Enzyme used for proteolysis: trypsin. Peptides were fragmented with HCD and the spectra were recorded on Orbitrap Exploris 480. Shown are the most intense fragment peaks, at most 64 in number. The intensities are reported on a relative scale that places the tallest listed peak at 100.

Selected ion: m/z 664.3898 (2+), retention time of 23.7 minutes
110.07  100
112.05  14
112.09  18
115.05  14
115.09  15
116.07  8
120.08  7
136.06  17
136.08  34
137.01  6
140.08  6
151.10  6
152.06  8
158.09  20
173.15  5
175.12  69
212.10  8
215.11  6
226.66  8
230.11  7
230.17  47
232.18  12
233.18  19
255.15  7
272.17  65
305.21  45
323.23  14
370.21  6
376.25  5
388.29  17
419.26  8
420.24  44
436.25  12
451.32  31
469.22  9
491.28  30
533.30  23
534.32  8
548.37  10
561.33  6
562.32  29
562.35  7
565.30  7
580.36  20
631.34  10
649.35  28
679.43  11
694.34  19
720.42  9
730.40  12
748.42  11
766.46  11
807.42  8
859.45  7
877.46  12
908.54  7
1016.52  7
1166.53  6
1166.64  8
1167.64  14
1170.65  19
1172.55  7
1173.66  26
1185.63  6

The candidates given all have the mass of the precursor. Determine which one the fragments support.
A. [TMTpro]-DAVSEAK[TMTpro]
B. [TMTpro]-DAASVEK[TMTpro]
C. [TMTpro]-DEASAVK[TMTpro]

Choice B ([TMTpro]-DAASVEK[TMTpro]). Count of matched b and y ions: 6 for A, 12 for B and 4 for C.

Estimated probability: 0.99
Peaks accounted for: 212.10: internal AAS-H2O, 230.11: internal AAS, 305.21: tag ion, 419.26: y5^2, 420.24: b1, 451.32: y1, 491.28: b2, 534.32: a3, 562.32: b3, 562.35: y2-H2O, 580.36: y2, 631.34: b4-H2O, 649.35: b4, 679.43: y3, 720.42: a5, 730.40: b5-H2O, 748.42: b5, 766.46: y4, 859.45: b6-H2O, 877.46: b6, 908.54: y6